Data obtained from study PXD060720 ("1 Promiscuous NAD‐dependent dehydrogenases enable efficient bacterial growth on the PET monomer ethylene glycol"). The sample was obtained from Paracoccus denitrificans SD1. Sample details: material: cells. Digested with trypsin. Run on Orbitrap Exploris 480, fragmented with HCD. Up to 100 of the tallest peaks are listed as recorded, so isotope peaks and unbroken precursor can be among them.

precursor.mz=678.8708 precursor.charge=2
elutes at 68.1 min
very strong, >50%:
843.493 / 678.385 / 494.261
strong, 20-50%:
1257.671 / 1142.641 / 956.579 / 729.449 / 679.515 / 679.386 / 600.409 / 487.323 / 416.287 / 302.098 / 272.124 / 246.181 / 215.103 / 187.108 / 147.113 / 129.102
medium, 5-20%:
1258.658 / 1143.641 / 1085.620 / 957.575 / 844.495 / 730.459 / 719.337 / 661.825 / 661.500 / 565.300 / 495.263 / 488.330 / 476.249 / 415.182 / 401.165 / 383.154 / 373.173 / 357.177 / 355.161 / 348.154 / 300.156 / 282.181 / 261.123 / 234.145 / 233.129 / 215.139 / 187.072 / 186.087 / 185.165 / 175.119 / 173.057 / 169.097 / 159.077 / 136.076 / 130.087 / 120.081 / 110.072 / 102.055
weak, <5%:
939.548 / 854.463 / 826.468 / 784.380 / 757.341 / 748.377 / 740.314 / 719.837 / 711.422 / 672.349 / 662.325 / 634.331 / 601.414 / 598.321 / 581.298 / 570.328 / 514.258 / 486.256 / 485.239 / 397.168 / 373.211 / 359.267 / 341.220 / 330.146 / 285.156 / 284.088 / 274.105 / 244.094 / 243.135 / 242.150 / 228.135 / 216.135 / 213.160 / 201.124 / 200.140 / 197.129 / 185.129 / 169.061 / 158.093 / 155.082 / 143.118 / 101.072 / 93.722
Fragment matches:
| m/z | ion |
|---|---|
| 147.113 | y1+ |
| 246.181 | y2+ |
| 359.267 | y3+ |
| 416.287 | y4+ |
| 487.323 | y5+ |
| 600.409 | y6+ |
| 729.449 | y7+ |
| 843.493 | y8+ |
| 956.579 | y9+ |
| 1085.620 | y10+ |
| 1142.641 | y11+ |
| 1257.671 | y12+ |
| 215.103 | b2+ |
| 272.124 | b3+ |
| 401.165 | b4+ |
| 757.341 | b7+ |
| 129.102 | y1-H2O+ |
| 130.087 | y1-NH3+ |
| 826.468 | y8-NH3+ |
| 939.548 | y9-NH3+ |
| 383.154 | b4-H2O+ |
| 740.314 | b7-NH3+ |
| 187.108 | a2+ |
| 373.173 | a4+ |
| 159.077 | GE-CO internal |
| 169.061 | GE-H2O internal |
| 173.057 | DG internal |
| 185.129 | IA internal |
| 185.165 | IV-CO internal |
| 187.072 | GE internal |
| 200.140 | LN-CO internal |
| 213.160 | IV internal |
| 215.139 | EL-CO internal |
| 228.135 | LN internal |
| 242.150 | IAG internal |
| 243.135 | EL internal |
| 244.094 | NE internal |
| 284.088 | DGE-H2O internal |
| 300.156 | GEL internal |
| 302.098 | DGE internal |
| 341.220 | AGIV internal |
| 357.177 | ELN internal |
| 415.182 | DGEL internal |
| 102.055 | immonium E |
| 488.330 | y5+ iso1 |
| 601.414 | y6+ iso1 |
| 844.495 | y8+ iso1 |
| 957.575 | y9+ iso1 |
| 1143.641 | y11+ iso1 |
Best candidate: VDGELNEIAGIVK
Est. probability: 0.99
Could also be: none found
Mods: none; Chemical formula: C59H101N15O21; Monoisotopic mass: 1355.7296 Da; Intensity explained: 54%; Cleavages seen: 12 of 12; Protein: Alanine--tRNA ligase (alaS, A1AZL6); Species: Paracoccus denitrificans; Neutral mass: 1355.727 Da; Order taken from the database: none